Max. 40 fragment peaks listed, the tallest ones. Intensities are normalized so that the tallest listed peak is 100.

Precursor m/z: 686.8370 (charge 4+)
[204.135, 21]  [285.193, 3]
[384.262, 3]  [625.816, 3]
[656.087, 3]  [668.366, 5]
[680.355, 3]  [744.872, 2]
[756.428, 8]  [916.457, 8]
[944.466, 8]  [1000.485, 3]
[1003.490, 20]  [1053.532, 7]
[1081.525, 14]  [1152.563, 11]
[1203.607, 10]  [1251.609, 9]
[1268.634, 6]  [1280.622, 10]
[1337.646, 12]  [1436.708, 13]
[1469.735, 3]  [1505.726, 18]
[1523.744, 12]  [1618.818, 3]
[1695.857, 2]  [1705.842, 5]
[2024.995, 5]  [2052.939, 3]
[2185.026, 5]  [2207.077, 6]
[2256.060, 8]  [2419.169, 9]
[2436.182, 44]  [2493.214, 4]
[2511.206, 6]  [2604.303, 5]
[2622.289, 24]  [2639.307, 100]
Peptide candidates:
  KGVVAC[Carbamidomethyl]SAGNHAQGVSLSC[Carbamidomethyl]AM[Carbamidomethyl]LGIDGK (less likely, 35%)
  anything else (more likely than not, 65%)
Measured neutral mass: 2743.319 Da
Peak identities: y2 (204.14), b3 (285.19), b4 (384.26), b10 (944.47), a11 (1053.53), b11 (1081.53), b12 (1152.56), b13 (1280.62), b14 (1337.65), b15 (1436.71), b16-H2O (1505.73), b16 (1523.74), b17-H2O (1618.82), b18-H2O (1705.84), b22 (2256.06)

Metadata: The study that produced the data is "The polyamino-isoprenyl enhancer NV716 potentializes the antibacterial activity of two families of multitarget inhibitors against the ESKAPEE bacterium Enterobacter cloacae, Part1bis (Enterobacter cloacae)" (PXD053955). The sample was prepared from Enterobacter cloacae. Sample conditions: strain: ATCC 23355; material: cell lysate; extract: streptavidin enrichment of click-labelled proteins. Digestion: trypsin. Instrument: Q Exactive Plus. Where isotope peaks gave a fragment's charge, it was converted to its singly charged m/z.